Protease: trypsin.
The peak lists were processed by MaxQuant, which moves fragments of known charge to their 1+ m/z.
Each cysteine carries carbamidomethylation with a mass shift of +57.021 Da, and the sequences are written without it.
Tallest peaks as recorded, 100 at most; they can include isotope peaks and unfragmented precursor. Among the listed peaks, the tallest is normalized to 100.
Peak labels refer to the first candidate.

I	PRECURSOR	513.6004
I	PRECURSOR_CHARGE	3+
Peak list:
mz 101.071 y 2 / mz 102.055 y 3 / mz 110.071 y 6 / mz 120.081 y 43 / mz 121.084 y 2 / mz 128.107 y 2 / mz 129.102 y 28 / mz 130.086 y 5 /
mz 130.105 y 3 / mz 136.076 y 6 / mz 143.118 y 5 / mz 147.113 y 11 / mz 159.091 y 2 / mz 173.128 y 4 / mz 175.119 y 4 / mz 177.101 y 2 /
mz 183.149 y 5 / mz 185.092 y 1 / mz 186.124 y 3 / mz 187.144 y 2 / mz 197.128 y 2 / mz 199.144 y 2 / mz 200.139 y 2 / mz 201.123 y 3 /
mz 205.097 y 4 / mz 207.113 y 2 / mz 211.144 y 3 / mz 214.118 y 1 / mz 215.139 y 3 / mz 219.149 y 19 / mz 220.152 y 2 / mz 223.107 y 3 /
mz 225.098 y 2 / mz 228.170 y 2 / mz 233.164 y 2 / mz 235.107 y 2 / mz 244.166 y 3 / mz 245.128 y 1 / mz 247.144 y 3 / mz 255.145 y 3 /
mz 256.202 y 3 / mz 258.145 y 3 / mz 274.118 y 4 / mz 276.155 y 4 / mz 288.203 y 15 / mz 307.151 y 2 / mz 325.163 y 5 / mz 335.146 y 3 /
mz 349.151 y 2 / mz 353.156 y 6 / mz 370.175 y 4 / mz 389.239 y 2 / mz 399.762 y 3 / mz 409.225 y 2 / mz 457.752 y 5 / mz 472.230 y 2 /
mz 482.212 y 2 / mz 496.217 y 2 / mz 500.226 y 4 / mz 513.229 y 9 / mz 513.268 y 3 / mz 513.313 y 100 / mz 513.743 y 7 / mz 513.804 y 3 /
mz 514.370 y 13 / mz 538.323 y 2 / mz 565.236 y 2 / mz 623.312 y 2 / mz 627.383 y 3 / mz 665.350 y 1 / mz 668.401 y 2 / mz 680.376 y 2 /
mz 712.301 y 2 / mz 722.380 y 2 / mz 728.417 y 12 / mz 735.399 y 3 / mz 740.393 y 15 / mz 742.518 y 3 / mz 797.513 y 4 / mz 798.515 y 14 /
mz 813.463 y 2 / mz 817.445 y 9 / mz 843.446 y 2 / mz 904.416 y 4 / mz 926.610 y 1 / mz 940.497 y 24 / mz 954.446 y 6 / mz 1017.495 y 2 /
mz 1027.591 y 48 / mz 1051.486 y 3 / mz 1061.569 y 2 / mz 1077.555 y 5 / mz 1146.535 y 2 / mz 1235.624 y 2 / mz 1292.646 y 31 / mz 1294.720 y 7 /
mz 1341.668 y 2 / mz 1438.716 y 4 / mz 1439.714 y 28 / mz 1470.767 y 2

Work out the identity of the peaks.
imm(E) 102.055, imm(H) 110.071, imm(F) 120.081, imm(F) isotope 121.084, y1-H2O+ 129.102, y1-NH3+ 130.086, y1-H2O+ isotope 130.105, y1+ 147.113, a2+ 219.149, a2+ isotope 220.152, b2+ 247.144, y2-H2O+ 258.145, y2+ 276.155, int(GASH) 353.156, y3+ 389.239, b12-H2O++ 623.312, int(PDPLEI) 665.350, y6+ 728.417, y7+ 843.446, y8+ 940.497, y9+ 1077.555, y11+ 1235.624, y12+ 1292.646, y13+ 1439.714

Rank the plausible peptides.
VFGASHPDPLEIEK
Reliability: 99%

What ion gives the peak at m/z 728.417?
You are looking at y6+ at m/z 728.417, which corresponds to the last 6 residues (PLEIEK), charge 1+.

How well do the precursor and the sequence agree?
m/z calculated: 513.5998. Resulting error: +1.1 ppm.

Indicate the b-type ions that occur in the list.
b2.

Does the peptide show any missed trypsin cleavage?
No missed cleavages.